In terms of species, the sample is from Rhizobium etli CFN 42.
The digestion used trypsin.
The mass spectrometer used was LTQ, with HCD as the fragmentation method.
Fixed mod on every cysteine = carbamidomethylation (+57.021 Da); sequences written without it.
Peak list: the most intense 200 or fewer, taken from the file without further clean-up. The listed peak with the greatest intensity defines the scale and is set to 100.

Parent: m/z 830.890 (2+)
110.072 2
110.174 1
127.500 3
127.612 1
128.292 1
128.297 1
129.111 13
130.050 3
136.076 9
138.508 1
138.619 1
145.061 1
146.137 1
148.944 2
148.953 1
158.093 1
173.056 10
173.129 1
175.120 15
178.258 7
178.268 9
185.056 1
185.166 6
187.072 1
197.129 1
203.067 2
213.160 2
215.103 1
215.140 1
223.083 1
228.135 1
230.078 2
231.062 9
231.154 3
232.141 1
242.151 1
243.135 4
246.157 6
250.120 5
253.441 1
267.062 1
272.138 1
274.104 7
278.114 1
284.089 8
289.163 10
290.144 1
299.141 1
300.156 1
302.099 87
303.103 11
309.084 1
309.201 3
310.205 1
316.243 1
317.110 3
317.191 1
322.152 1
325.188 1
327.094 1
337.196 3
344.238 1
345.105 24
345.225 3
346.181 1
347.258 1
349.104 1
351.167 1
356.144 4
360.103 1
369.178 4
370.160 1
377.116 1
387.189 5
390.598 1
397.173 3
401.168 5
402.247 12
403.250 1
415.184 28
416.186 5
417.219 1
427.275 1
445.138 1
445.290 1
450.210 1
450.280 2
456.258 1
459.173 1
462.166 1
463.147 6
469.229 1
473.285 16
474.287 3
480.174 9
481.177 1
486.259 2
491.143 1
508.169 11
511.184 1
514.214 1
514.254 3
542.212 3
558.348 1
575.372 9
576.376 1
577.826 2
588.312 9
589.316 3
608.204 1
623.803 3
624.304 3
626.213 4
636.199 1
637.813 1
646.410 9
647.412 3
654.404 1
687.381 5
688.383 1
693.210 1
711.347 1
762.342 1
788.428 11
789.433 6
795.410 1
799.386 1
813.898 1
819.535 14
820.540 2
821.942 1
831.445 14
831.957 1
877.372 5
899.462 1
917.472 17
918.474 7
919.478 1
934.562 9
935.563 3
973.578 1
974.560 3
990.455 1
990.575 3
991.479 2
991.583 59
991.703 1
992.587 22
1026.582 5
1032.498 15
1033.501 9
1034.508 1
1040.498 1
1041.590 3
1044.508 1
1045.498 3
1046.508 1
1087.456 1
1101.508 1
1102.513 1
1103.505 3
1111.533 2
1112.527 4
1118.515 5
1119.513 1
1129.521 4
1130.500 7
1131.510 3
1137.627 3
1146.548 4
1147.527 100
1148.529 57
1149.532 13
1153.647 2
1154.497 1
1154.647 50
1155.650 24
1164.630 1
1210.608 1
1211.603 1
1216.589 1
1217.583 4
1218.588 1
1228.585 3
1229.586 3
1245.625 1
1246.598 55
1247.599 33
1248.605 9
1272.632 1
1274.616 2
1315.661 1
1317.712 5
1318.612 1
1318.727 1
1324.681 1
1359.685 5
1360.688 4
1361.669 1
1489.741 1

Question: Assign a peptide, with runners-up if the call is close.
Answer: DGEIVN(+0.98)DETVDQVAR 99%

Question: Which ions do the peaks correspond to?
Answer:
175.120 → y1 +R
246.157 → y2 +A
345.225 → y3 +V
473.285 → y4 +Q
588.312 → y5 +D
687.381 → y6 +V
788.428 → y7 +T
917.472 → y8 +E
1032.498 → y9 +D
1147.527 → y10 +N(+0.98)
1246.598 → y11 +V
623.803 → y11^2
1359.685 → y12 +I
173.056 → b2 +DG
302.099 → b3 +E
415.184 → b4 +I
514.254 → b5 +V
158.093 → y1-NH3
456.258 → y4-NH3
899.462 → y8-H2O
1129.521 → y10-H2O
1130.500 → y10-NH3
1228.585 → y11-H2O
284.089 → b3-H2O
397.173 → b4-H2O
145.061 → a2
274.104 → a3
387.189 → a4
486.259 → a5
185.166 → int IV-CO
187.072 → int GE
203.067 → int N(+0.98)D-CO
213.160 → int IV
215.103 → int VN(+0.98)
215.140 → int EI-CO
228.135 → int QV
231.062 → int N(+0.98)D
243.135 → int EI
300.156 → int GEI
360.103 → int N(+0.98)DE
459.173 → int VN(+0.98)DE
303.103 → b3 isotope
416.186 → b4 isotope
474.287 → y4 isotope
589.316 → y5 isotope
624.304 → y11^2 isotope
688.383 → y6 isotope
789.433 → y7 isotope
918.474 → y8 isotope
919.478 → y8 2nd isotope
1033.501 → y9 isotope
1034.508 → y9 2nd isotope
1131.510 → y10-NH3 isotope
1148.529 → y10 isotope
1149.532 → y10 2nd isotope
1229.586 → y11-H2O isotope
1247.599 → y11 isotope
1248.605 → y11 2nd isotope
1360.688 → y12 isotope

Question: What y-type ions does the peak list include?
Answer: y1, y2, y3, y4, y5, y6, y7, y8, y9, y10, y11 and y12.

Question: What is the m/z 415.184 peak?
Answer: Assignment for m/z 415.184: b4, i.e. the first 4 residues (DGEI), charge 1+.